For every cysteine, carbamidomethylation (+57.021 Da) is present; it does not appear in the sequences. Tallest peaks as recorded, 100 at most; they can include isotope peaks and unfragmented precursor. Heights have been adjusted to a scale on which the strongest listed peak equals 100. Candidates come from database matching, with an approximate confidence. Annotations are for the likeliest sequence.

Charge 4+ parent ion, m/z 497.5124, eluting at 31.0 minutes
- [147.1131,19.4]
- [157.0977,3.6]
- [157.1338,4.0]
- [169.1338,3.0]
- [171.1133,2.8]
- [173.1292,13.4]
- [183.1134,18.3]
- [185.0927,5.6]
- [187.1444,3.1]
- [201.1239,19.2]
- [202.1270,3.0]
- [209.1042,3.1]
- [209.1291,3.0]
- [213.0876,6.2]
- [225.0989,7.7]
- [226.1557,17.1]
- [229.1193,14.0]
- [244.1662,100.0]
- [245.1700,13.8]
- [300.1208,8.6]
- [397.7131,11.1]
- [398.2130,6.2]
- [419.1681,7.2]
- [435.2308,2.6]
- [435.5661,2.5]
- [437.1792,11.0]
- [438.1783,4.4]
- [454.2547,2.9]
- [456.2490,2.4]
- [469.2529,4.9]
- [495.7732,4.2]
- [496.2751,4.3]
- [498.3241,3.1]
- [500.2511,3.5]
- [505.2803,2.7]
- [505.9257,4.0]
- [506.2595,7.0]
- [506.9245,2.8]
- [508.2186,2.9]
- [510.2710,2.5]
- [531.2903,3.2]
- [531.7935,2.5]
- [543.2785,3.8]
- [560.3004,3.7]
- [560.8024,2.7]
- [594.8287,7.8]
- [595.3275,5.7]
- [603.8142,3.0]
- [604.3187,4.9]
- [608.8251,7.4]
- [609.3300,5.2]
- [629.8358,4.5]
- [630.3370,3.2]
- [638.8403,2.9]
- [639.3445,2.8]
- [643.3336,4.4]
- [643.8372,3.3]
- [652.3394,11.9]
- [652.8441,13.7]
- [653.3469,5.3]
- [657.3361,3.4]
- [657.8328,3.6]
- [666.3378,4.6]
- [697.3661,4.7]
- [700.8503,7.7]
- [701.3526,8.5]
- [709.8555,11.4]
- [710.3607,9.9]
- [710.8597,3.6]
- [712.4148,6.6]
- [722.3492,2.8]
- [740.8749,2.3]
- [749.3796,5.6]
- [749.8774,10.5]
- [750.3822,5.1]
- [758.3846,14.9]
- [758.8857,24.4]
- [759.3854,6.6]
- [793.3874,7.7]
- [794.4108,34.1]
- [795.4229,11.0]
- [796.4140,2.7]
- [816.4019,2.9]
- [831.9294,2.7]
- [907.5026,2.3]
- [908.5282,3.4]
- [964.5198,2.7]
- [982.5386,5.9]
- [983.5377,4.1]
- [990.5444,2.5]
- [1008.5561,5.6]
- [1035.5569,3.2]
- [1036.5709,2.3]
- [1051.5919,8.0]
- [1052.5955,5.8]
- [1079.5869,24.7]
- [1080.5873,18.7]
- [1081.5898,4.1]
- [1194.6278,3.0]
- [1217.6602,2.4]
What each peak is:
y1	147.1131
y2	244.1662
y4	456.2490
y5	543.2785
b2	229.1193
b6	697.3661
b7	794.4108
b7++	397.7131
b8	907.5026
b8++	454.2547
y2-H2O	226.1557
a2	201.1239
DPS internal	300.1208
HSPD internal	437.1792
PSQR internal	469.2529
a2 13C	202.1270
y2 13C	245.1700
b7++ 13C	398.2130
HSPD internal 13C	438.1783
Plausible peptides:
- LDPSQRPLDITAHSPDPK, 0.90
Mods: none | Elemental formula: C86H139N25O29 | Calculated mass: 1986.0171 Da | Mass error: +1.7 ppm | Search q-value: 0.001

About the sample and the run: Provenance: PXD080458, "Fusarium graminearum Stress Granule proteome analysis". Organism: Fusarium graminearum. The sample: extract: stress granule-enriched fraction. The protein sample was treated with trypsin for digestion. Mass spectrometer: Q Exactive.